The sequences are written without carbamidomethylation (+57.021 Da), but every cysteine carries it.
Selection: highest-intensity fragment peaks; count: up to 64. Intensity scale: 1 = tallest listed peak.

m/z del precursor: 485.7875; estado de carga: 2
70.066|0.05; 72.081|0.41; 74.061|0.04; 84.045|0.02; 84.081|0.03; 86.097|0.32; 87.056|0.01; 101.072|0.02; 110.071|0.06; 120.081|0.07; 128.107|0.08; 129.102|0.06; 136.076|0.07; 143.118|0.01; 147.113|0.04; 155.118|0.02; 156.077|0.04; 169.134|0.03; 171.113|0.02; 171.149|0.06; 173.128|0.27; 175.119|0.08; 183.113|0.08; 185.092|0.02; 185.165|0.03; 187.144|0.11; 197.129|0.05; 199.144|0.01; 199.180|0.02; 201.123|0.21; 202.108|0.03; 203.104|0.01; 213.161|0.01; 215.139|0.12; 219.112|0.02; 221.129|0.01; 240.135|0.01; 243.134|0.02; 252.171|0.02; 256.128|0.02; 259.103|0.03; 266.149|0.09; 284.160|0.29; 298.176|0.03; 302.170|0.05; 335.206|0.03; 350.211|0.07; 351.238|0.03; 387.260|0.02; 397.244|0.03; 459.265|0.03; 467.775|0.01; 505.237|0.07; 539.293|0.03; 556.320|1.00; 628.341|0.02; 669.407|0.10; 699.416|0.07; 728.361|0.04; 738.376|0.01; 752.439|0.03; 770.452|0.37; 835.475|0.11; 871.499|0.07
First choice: VTTLPNGLR
ID confidence: secure
Lower-ranked matches: none
Modified residues: none
Calculated monoisotopic mass: 969.5607 Da
Precursor error: -0.3 ppm
Backbone bonds with an ion: 6 of 8
Stretches of unproven order: N6-L8
Peaks accounted for:
imm(P) 70.066
imm(V) 72.081
imm(T) 74.061
imm(L/I) 86.097
imm(N) 87.056
int. GL-28 143.118
int. GL 171.113
a2 173.128
y1 175.119
b2-18 183.113
int. TT-18 185.092
int. TL-28 187.144
int. TL-18 197.129
b2 201.123
int. TT 203.104
int. TL 215.139
b3-18 284.160
b3 302.170
y6^2+ 335.206
b4-18 397.244
y4 459.265
y5-17 539.293
y5 556.320
y6 669.407
y7-18 752.439
y7 770.452
y8 871.499

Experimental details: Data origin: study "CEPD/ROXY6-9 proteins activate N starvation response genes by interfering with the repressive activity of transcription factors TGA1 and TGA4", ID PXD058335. Taxon: Arabidopsis thaliana. Proximity labeling (TurboID) was used to identify proteins near the glutaredoxin-like protein ROXY9/CEPD in Arabidopsis roots, to understand how CEPDs activate nitrogen starvation response genes through TGA1/TGA4 transcription factors. Roots from UBQ10:HA2-TurboID-ROXY9 lines (cepd quadruple mutant background) and a UBQ10:HA2-TurboID control line, grown under full-nutrition or full-to-low nitrogen transfer regimes, were biotin-labeled in 4 independent experiments. Conditions of this sample: strain: Col-0; material: root; treatment: biotin 150 µM, 1 h; extract: streptavidin pull-down of biotinylated proteins. Proteolysis was carried out with trypsin. Data acquired on Q Exactive HF. These are deconvoluted peaks, so an ion of higher charge, the precursor included, can appear at its 1+ m/z.